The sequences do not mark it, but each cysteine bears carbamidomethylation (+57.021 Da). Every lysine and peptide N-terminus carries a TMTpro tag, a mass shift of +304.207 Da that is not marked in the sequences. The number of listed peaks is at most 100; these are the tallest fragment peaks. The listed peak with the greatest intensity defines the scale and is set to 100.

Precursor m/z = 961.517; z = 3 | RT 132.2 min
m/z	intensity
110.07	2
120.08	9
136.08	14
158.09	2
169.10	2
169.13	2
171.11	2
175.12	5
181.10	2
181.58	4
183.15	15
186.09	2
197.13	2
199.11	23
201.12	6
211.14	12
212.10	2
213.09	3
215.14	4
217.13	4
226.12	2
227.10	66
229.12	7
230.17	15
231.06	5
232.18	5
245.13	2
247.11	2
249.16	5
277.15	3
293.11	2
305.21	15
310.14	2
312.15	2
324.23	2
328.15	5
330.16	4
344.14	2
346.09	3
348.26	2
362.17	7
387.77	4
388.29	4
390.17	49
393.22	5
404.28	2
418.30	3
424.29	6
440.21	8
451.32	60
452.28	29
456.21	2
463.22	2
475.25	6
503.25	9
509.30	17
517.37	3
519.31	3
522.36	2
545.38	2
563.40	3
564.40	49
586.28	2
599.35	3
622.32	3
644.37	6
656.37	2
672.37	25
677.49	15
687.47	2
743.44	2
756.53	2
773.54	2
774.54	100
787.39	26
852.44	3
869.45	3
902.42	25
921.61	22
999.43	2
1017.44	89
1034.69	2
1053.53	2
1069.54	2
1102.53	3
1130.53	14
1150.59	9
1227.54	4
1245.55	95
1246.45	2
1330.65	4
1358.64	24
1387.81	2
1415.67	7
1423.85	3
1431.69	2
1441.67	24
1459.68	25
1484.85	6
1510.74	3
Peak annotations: 774.54 [y4], 1245.55 [b8], 1017.44 [b6], 227.10 [int. PE], 451.32 [y1], 564.40 [y2], 390.17 [int. PEY], 452.28 [b1], 787.39 [b4], 672.37 [b3], 902.42 [b5], 1459.68 [b10], 1441.67 [b10-H2O], 1358.64 [b9], 199.11 [int. TP], 921.61 [y5], 509.30 [b2], 677.49 [y3], 183.15 [int. PL-CO], 305.21 [cleaved tag], 1130.53 [b7], 136.08 [imm Y], 211.14 [int. PL], 120.08 [imm F], 503.25 [int. PEYL], 229.12 [int. DL], 424.29 [a1], 201.12 [int. DL-CO], 644.37 [a3], 328.15 [int. TPE], 231.06 [int. DD], 249.16 [int. YL-CO], 1227.54 [b8-H2O], 215.14 [int. LT], 387.77 [y4++], 1330.65 [a9], 330.16 [int. DLT], 217.13 [int. FP-CO], 346.09 [int. DDD], 1423.85 [y9], 1102.53 [a7], 277.15 [int. YL], 999.43 [b6-H2O], 245.13 [int. FP], 293.11 [int. EY], 1034.69 [y6], 344.14 [int. DDL], 310.14 [int. TPE-H2O], 312.15 [int. DLT-H2O], 324.23 [int. PLL], 1431.69 [a10], 756.53 [y4-H2O], 197.13 [int. LT-H2O], 171.11 [int. TP-CO], 181.10 [int. TP-H2O]
Peptide matches:
- FGYDDDLDLTPEYLFPLLK - 0.99
Modified residues: only the fixed ones; Bonds covered: 16 of 18

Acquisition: Derived from Mus musculus. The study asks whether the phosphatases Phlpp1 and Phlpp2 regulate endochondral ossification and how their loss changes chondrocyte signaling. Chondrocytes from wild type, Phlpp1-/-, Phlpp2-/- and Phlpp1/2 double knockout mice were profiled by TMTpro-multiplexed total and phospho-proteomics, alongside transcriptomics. Conditions of this sample: material: chondrocytes; extract: total protein (unenriched); fraction: 09. Cleavage enzyme: trypsin. Acquired on Orbitrap Fusion Lumos.